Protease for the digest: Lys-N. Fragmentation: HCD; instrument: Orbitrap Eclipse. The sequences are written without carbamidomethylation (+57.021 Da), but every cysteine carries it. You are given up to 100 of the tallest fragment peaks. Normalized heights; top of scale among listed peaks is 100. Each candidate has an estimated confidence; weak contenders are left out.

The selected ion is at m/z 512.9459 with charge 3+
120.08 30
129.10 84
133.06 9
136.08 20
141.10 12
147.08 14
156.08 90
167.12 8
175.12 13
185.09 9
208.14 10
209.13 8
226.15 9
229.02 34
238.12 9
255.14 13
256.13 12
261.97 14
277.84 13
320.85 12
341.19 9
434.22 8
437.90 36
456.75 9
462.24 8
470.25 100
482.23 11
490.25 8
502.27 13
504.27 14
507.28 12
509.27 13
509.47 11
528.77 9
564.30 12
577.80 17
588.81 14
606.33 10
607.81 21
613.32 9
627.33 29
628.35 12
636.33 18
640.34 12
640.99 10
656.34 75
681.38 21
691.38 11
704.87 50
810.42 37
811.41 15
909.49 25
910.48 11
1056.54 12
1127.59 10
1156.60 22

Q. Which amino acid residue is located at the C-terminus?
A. Histidine, written H.

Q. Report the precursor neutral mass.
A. By the relation M = (m/z − 1.00728) × 3, M is 1535.816 Da.

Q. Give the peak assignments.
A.
156.08 → y1 +H
255.14 → y2 +V
681.38 → y7
341.19 → y7++
810.42 → y8 +E
909.49 → y9 +V
1056.54 → y10 +F
528.77 → y10++
1127.59 → y11 +A
564.30 → y11++
607.81 → y12++ +S
656.34 → y13++ +P
437.90 → y13+++
704.87 → y14++ +P
470.25 → y14+++
226.15 → b2 +KP
628.35 → b6
691.38 → b14++
208.14 → b2-H2O
209.13 → b2-NH3
507.28 → prec-NH3+++
185.09 → int PS
238.12 → int PSA-H2O
256.13 → int PSA
120.08 → Imm-F

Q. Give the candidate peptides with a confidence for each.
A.
1) KPPSAFVEGGRGVVH	near certain, 99%